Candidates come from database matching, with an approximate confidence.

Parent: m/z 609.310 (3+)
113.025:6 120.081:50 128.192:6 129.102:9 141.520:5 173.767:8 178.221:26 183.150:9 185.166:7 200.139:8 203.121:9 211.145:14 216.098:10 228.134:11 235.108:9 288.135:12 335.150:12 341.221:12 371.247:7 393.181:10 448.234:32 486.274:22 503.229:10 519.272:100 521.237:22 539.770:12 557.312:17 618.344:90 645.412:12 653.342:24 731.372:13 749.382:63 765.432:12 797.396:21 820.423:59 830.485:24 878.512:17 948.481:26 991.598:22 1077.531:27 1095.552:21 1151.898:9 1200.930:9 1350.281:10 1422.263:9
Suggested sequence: ASFSQPLFQAMVAIC[+57.0215]R (almost certain)
Mods: carbamidomethylation on C15
Calculated mass: 1824.9015 Da
Identified fragments: 335.15 y2 +C[+57.0215]R; 448.23 y3 +I; 519.27 y4 +A; 618.34 y5 +V; 749.38 y6 +M; 820.42 y7 +A; 948.48 y8 +Q; 1095.55 y9 +F; 653.34 y11++ +PL; 393.18 b4; 521.24 b5 +Q; 731.37 b7 +PL; 1077.53 b10 +FQA; 539.77 y9-NH3++; 288.14 b3-H2O; 503.23 b5-H2O; 183.15 internal PL-CO; 211.15 internal PL; 216.10 internal SQ; 235.11 internal SF; 486.27 internal QPLF; 557.31 internal PLFQA; 120.08 imm F

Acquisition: The protease here was trypsin. Note that the data were acquired on Orbitrap Fusion Lumos with HCD fragmentation.